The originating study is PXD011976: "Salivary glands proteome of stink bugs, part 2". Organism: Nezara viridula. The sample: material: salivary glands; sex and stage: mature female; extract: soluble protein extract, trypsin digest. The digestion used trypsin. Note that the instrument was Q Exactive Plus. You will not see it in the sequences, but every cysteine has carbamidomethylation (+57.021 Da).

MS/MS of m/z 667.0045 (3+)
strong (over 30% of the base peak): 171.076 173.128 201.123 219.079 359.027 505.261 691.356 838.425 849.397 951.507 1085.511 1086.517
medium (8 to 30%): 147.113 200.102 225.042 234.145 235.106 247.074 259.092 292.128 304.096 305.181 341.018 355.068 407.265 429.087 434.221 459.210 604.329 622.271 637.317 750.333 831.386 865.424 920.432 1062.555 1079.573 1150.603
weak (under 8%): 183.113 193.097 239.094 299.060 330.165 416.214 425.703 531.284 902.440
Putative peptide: TVEEYQVAQLFSVAEASK (secure)
Modified residues: none
Formula: C89H139N21O31
Calculated monoisotopic mass: 1997.9946 Da
Error: -1.5 ppm
Explained intensity: 58%
Bond coverage: 16 of 17
Protein match: Phosphatidylinositol transfer protein N-terminal domain-containing protein (NEZAVI_LOCUS28, A0A9P0DYD7)
Organism: Nezara viridula
Peptide ends: one end was not made by the enzyme
What each peak is:
m/z 147.11: y1
m/z 173.13: a2
m/z 183.11: b2-H2O
m/z 200.10: int(AQ)
m/z 201.12: b2
m/z 234.15: y2
m/z 235.11: int(FS)
m/z 259.09: int(EE)
m/z 292.13: int(YQ)
m/z 305.18: y3
m/z 330.17: b3
m/z 416.21: y4-H2O
m/z 434.22: y4
m/z 459.21: b4
m/z 505.26: y5
m/z 531.28: y10-H2O²⁺
m/z 604.33: y6
m/z 622.27: b5
m/z 691.36: y7
m/z 750.33: b6
m/z 831.39: b7-H2O
m/z 838.43: y8
m/z 849.40: b7
m/z 920.43: b8
m/z 951.51: y9
m/z 1062.56: y10-NH3
m/z 1079.57: y10
m/z 1150.60: y11